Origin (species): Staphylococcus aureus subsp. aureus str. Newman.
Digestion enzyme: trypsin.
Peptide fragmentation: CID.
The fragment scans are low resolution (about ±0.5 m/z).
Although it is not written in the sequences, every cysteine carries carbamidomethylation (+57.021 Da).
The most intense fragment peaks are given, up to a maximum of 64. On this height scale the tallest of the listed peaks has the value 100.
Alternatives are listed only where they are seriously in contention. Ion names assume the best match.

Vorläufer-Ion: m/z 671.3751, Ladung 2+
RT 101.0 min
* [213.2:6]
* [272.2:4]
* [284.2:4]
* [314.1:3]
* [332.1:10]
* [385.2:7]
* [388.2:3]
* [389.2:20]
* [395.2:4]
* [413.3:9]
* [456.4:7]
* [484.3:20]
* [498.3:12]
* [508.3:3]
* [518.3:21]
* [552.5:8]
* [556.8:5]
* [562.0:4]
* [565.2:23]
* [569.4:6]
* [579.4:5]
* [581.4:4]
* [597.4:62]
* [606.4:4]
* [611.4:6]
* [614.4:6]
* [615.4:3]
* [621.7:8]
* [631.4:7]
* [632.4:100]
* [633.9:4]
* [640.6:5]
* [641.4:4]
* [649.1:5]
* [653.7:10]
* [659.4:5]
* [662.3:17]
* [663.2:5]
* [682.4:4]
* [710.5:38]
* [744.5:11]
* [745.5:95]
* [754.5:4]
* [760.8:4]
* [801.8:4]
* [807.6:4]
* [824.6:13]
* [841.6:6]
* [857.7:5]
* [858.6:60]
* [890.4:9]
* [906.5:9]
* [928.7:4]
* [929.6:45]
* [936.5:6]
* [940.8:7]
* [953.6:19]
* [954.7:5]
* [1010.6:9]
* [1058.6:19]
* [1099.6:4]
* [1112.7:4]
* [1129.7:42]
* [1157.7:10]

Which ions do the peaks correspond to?
332.1 = y2, 389.2 = y3, 518.3 = y4, 632.4 = y5, 745.5 = y6, 858.6 = y7, 929.6 = y8, 1058.6 = y9, 1129.7 = y10, 565.2 = y10(2+), 213.2 = b2, 284.2 = b3, 413.3 = b4, 484.3 = b5, 597.4 = b6, 710.5 = b7, 824.6 = b8, 953.6 = b9, 1010.6 = b10, 1157.7 = b11, 614.4 = y5-18, 1112.7 = y10-17, 395.2 = b4-18, 579.4 = b6-18, 807.6 = b8-17, 936.5 = b9-17, 385.2 = a4, 456.4 = a5, 569.4 = a6, 662.3 = precursor-18(2+), 954.7 = b9 isotope

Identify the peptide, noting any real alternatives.
VLAEALINEGFR[+10.0083]
Match probability: 99%

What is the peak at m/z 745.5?
That peak, m/z 745.5, is y6: the last 6 residues (INEGFR), charge 1+.

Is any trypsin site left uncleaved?
Count: 0.

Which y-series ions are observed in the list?
y2, y3, y4, y5, y6, y7, y8, y9 and y10.